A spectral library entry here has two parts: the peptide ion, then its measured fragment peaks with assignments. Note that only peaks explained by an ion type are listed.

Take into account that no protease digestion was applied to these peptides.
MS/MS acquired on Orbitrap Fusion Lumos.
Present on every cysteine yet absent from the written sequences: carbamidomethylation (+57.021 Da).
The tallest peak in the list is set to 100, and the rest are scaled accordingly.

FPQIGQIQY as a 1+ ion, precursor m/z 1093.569
101.071 47 imm(Q)
120.080 12 imm(F)
217.132 28 a2
245.127 27 b2
292.128 17 y2-H2O
299.170 76 internal QIG
310.138 15 y2
339.201 57 internal PQI
373.185 100 b3
396.222 22 internal PQIG
412.254 15 internal IGQI
423.221 8 y3
427.228 22 internal QIGQ
458.275 44 a4
486.270 49 b4
515.294 8 a5
524.282 54 internal PQIGQ
543.289 24 b5
637.365 27 internal PQIGQI
643.354 28 a6
654.323 19 b6-NH3
671.351 59 b6
756.436 40 a7
784.434 20 b7
946.497 12 y8
Reliability: secure, 99%

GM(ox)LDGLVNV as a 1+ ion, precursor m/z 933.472
205.063 64 b2
214.118 18 y2-H2O
232.128 26 y2
318.147 19 b3
369.175 20 b4-CH4SO
426.198 36 b5-CH4SO
433.175 38 b4
472.185 26 b5-H2O
490.194 38 b5
539.281 100 b6-CH4SO
575.284 67 a6
585.268 25 b6-H2O
603.277 33 b6
638.349 55 b7-CH4SO
702.342 18 b7
Reliability: secure, 99%

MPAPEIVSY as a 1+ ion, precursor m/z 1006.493
104.053 6 imm(M)
201.105 9 a2
229.100 11 b2
266.149 2 internal PAP
269.112 8 y2
298.139 14 internal APE
300.136 34 b3
340.185 100 internal PEI
342.201 2 internal EIV
395.191 30 internal PAPE
397.188 6 b4
411.222 7 internal APEI
439.254 26 internal PEIV
498.236 10 a5
508.223 3 b5-H2O
508.275 26 internal PAPEI
526.231 32 b5
526.285 9 internal PEIVS
607.343 11 internal PAPEIV
611.320 29 a6
621.305 2 b6-H2O
639.314 21 b6
707.359 11 y6
710.386 6 a7
738.382 6 b7
875.450 3 y8
Reliability: secure, 99%